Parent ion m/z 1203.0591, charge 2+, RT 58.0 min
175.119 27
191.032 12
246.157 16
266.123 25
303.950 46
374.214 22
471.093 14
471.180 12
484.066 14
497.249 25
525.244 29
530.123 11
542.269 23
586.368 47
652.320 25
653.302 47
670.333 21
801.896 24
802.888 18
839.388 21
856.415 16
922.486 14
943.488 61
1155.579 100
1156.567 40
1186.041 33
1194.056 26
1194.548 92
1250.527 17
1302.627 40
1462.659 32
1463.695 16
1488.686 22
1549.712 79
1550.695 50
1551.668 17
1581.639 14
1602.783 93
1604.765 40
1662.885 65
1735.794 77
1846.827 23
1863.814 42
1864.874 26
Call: QYLHQWSC(cam)FPDQNDVIQAR - confident
Formula: C106H153N31O32S; Monoisotopic mass: 2404.1019 Da; Intensity explained: 60%; Bonds covered: 11 of 18; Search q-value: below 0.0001; Protein match: Nebulin (Neb, A0A571BF58); Position in protein: 4565-4583; Species: Mus musculus
Fragment matches: y1 = 175.119, y2 = 246.157, internal-HQ = 266.123, y3 = 374.214, b4-NH3 = 525.244, b4 = 542.269, y5 = 586.368, b5-H2O = 652.320, b5-NH3 = 653.302, b5 = 670.333, b6-NH3 = 839.388, b6 = 856.415, y8 = 943.488, y10 = 1155.579, parent-H2O++ = 1194.056, parent-NH3++ = 1194.548, b9 = 1250.527, y11 = 1302.627, y12 = 1462.659, y13 = 1549.712, y14 = 1735.794, y15-NH3 = 1846.827, y15 = 1863.814

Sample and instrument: organism=Mus musculus. Cleaved with trypsin. Mass spectrometer Q Exactive HF, fragmentation HCD.